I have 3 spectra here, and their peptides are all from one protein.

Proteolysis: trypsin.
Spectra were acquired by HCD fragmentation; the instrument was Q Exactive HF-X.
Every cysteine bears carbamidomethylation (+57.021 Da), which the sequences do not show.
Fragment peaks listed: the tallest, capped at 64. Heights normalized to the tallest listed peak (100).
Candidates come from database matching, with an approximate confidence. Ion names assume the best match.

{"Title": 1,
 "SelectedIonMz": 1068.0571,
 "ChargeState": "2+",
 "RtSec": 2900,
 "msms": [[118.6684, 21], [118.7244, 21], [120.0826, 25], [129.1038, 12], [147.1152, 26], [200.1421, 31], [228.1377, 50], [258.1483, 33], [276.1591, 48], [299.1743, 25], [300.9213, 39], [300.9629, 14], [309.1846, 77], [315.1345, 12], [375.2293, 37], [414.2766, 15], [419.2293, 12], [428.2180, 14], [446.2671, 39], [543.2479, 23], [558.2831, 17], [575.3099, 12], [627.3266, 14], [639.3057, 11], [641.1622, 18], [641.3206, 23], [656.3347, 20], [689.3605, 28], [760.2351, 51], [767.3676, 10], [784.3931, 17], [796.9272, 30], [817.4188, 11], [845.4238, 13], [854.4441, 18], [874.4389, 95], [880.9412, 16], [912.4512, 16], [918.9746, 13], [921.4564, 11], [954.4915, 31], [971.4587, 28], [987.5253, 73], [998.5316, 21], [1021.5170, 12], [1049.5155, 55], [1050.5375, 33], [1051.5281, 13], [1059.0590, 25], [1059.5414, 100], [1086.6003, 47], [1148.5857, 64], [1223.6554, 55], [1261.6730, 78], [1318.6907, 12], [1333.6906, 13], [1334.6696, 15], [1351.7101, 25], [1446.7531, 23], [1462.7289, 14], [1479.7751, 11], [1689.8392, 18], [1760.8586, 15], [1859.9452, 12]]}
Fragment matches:
147.1152 → y1 +K
276.1591 → y2 +E
375.2293 → y3 +V
446.2671 → y4 +A
575.3099 → y5 +E
689.3605 → y6 +N
817.4188 → y7 +Q
874.4389 → y8 +G
987.5253 → y9 +I
1086.6003 → y10 +V
1223.6554 → y11 +H
1351.7101 → y12 +Q
1479.7751 → y13 +Q
796.9272 → y14++ +L
854.4441 → y15++ +D
918.9746 → y16++ +E
954.4915 → y17++ +A
228.1377 → b2 +NL
299.1743 → b3 +A
428.2180 → b4 +E
543.2479 → b5 +D
656.3347 → b6 +L
784.3931 → b7 +Q
912.4512 → b8 +Q
1049.5155 → b9 +H
1148.5857 → b10 +V
1261.6730 → b11 +I
1318.6907 → b12 +G
1446.7531 → b13 +Q
1689.8392 → b15 +NE
845.4238 → b15++
880.9412 → b16++ +A
1859.9452 → b17 +V
129.1038 → y1-H2O
258.1483 → y2-H2O
558.2831 → y5-NH3
1333.6906 → y12-H2O
639.3057 → b6-NH3
767.3676 → b7-NH3
200.1421 → a2
1021.5170 → a9
1059.0590 → precursor-H2O++
1059.5414 → precursor-NH3++
315.1345 → int. NEA
Putative peptide: NLAEDLQQHVIGQNEAVEK [0.99]

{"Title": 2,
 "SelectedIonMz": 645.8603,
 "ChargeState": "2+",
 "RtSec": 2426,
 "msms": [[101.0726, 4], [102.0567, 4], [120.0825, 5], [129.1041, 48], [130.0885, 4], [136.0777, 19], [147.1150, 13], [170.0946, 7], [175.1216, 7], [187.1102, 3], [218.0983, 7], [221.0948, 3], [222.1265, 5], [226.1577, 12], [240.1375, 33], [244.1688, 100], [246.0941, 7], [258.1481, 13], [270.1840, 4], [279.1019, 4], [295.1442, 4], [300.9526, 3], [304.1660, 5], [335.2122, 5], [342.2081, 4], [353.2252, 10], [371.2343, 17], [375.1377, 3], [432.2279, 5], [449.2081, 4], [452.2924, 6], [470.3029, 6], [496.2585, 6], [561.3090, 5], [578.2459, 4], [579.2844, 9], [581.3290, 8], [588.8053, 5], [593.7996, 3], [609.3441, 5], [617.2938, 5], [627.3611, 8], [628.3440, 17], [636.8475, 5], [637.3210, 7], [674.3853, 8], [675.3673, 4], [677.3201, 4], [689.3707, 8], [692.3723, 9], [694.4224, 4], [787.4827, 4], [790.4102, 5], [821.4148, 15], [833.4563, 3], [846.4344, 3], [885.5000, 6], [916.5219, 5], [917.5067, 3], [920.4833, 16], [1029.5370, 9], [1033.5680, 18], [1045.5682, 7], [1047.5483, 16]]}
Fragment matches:
147.1150 → y1 +K
244.1688 → y2 +P
579.2844 → y5 +GYD
692.3723 → y6 +L
821.4148 → y7 +E
920.4833 → y8 +V
1033.5680 → y9 +L
258.1481 → b2 +EK
371.2343 → b3 +L
470.3029 → b4 +V
1047.5483 → b9
129.1041 → y1-H2O
130.0885 → y1-NH3
226.1577 → y2-H2O
240.1375 → b2-H2O
353.2252 → b3-H2O
452.2924 → b4-H2O
694.4224 → b6-H2O
1029.5370 → b9-H2O
102.0567 → a1
636.8475 → precursor-H2O++
221.0948 → int. GY
279.1019 → int. YD
342.2081 → int. LVE
449.2081 → int. LGYD
136.0777 → Imm-Y
Putative peptide: EKLVELGYDPK [0.99]

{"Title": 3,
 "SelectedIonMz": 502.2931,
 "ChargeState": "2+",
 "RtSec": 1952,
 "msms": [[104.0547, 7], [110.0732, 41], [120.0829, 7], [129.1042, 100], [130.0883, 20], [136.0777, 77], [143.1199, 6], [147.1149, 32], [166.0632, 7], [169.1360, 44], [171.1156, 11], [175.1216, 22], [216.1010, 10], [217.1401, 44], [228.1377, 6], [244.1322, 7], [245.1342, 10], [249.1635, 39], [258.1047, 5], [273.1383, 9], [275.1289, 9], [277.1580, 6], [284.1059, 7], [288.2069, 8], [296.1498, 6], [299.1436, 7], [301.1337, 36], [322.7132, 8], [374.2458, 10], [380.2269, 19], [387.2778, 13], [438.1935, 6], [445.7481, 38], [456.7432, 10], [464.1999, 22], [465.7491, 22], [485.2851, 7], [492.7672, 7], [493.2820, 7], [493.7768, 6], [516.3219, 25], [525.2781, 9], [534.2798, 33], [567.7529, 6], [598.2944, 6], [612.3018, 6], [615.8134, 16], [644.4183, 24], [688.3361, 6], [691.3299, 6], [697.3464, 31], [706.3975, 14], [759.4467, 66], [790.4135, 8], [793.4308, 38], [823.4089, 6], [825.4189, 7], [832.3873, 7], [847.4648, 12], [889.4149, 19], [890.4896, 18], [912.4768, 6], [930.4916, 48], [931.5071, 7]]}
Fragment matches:
175.1216 → y1 +R
288.2069 → y2 +I
387.2778 → y3 +V
516.3219 → y4 +E
644.4183 → y5 +K
322.7132 → y5++
759.4467 → y6 +D
380.2269 → y6++
890.4896 → y7 +M
445.7481 → y7++
245.1342 → b2 +LM
217.1401 → a2
493.2820 → precursor-H2O++
493.7768 → precursor-NH3++
104.0547 → Imm-M
Putative peptide: LMDKEVIR [0.99]
Probable co-eluting peptide: IYYHHSGFQGGLK, 3+, precursor 502.93. Ions: y1 147.1149, b2 277.1580, y4 374.2458, y7 706.3975, y8 793.4308, y9 930.4916

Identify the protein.
ATP-dependent Clp protease ATP-binding subunit (RAK27_07460, A0AAW9K242, Carnobacterium maltaromaticum).

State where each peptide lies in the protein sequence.
LMDKEVIR (175-182), NLAEDLQQHVIGQNEAVEK (433-451), EKLVELGYDPK (674-684).

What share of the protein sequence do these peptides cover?
5% (38 of 748 residues).